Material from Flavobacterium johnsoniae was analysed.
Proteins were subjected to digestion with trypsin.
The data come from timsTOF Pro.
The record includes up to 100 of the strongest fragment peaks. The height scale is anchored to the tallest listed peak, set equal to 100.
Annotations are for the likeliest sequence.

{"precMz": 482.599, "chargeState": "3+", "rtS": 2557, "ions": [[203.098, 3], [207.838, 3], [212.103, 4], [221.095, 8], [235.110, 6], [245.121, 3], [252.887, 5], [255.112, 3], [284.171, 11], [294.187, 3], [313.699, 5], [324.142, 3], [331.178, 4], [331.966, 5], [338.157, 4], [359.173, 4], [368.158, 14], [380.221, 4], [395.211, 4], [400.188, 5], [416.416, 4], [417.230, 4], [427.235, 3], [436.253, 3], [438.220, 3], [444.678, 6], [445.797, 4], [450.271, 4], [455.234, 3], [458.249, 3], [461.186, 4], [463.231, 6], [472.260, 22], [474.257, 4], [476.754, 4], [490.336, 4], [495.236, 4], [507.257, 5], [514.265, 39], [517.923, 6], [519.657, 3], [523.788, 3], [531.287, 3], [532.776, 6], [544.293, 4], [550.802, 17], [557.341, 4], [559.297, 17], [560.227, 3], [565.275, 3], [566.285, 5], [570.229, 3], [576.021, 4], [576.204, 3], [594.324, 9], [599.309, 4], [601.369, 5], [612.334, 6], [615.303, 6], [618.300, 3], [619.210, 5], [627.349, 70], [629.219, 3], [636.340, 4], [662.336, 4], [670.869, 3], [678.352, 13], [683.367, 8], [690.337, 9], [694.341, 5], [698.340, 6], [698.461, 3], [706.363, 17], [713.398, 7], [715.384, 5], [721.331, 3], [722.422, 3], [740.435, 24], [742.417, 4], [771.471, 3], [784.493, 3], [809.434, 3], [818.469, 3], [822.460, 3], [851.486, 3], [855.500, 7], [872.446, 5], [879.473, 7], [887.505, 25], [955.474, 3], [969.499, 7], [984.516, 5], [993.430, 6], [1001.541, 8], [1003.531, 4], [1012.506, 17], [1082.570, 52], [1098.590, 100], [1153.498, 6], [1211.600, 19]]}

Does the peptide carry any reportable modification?
Nope.

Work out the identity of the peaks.
284.171 y2 +HK
514.265 y4 +TE
627.349 y5 +L
740.435 y6 +L
887.505 y7 +F
1001.541 y8 +N
1098.590 y9 +P
235.110 b2 +YA
559.297 b5 +IPN
706.363 b6 +F
395.211 y3-18
722.422 y6-18
984.516 y8-17
427.235 b4-18
359.173 int PNF
368.158 int TEH
472.260 int IPNF

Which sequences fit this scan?
YAIPNFLLTEHK, high

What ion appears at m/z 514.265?
What appears at m/z 514.265 is y4, namely the last 4 residues (TEHK), charge 1+.